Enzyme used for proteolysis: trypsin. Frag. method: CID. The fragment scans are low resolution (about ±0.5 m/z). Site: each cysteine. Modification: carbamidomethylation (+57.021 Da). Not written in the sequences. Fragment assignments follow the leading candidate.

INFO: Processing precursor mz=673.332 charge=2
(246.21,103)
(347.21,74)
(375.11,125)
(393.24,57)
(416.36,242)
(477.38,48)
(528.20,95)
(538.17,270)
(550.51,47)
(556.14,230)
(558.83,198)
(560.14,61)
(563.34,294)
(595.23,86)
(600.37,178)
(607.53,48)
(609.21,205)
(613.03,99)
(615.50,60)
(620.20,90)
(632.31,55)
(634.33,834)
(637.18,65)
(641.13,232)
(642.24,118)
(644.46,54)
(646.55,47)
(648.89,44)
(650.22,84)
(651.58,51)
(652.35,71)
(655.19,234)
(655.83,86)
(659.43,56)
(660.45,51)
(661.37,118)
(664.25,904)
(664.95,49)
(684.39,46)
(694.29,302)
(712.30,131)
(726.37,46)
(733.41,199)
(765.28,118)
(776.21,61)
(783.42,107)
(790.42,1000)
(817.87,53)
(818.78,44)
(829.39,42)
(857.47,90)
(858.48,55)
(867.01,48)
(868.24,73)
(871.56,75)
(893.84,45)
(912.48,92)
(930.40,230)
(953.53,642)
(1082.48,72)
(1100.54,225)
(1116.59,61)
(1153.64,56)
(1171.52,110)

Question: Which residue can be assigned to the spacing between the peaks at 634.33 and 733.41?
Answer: Observed difference: 99.08. Matching residue: valine (V). Residue mass: 99.07.

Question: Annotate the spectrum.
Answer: 246.21: y2, 375.11: b4-18, 393.24: b4, 416.36: y4, 477.38: y9^2+, 528.20: a5, 538.17: b5-18, 556.14: b5, 558.83: y10^2+, 563.34: y5, 595.23: b6-18, 600.37: y11-18^2+, 634.33: y6, 664.25: parent-18^2+, 684.39: a7, 694.29: b7-18, 712.30: b7, 733.41: y7, 765.28: b8-18, 783.42: b8, 790.42: y8, 912.48: b9-18, 930.40: b9, 953.53: y9, 1082.48: b11-18, 1100.54: b11, 1116.59: y10, 1153.64: b12-18, 1171.52: b12

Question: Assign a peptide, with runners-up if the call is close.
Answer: GATYYGVAM(ox)GLAR
Reliability: secure
Competing matches: -

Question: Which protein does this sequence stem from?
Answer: L-lactate dehydrogenase 1 (ldh1, A6QDL6), residues 230 to 242.

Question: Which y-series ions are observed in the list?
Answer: y2, y4, y5, y6, y7, y8, y9 and y10.

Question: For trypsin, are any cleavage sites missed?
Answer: The peptide contains none.

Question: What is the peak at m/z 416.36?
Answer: m/z 416.36 corresponds to y4, i.e. the last 4 residues (GLAR), charge 1+.